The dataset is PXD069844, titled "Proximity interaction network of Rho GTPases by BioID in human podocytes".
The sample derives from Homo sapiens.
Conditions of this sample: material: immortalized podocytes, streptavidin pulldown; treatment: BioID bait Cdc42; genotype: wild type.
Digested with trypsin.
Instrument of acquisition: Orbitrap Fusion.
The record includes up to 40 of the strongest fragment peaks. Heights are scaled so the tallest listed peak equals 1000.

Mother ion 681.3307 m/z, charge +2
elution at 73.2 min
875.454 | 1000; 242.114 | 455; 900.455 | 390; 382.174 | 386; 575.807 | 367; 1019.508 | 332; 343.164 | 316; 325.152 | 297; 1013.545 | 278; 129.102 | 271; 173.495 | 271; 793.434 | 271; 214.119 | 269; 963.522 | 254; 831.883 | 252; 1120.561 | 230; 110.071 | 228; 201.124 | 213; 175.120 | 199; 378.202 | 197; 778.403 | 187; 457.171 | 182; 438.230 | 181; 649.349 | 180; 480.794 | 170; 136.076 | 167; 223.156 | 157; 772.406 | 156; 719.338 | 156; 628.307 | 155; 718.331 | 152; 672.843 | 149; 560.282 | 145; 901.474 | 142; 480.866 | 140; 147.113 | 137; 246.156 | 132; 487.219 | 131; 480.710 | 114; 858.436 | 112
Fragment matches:
| m/z | ion |
|---|---|
| 875.45 | y(9) |
| 242.11 | b(3) |
| 382.17 | b(5)-H2O |
| 1019.51 | y(11) |
| 343.16 | b(4) |
| 325.15 | b(4)-H2O |
| 129.10 | y(1)-H2O |
| 214.12 | a(3) |
| 1120.56 | y(12) |
| 201.12 | int. VT |
| 378.20 | y(4) |
| 778.40 | y(8) |
| 438.23 | y(9)^2+ |
| 649.35 | y(7) |
| 147.11 | y(1) |
| 487.22 | b(6) |
| 858.44 | y(9)-NH3 |
Match: [+27.9949]-GGVTGSPEASISGSK (confidence 90%)
Formula: C55H92N16O24
Calculated mass: 1360.6470 Da
Error: -0.1 ppm
Intensity explained: 51%
Cleavages seen: 7 of 14
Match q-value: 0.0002
Protein match: Neuroblast differentiation-associated protein AHNAK (AHNAK, Q09666)
Taxon: Homo sapiens
Residues the ladder does not order: G1-V3, G5-S6, A9-I11, S12-S14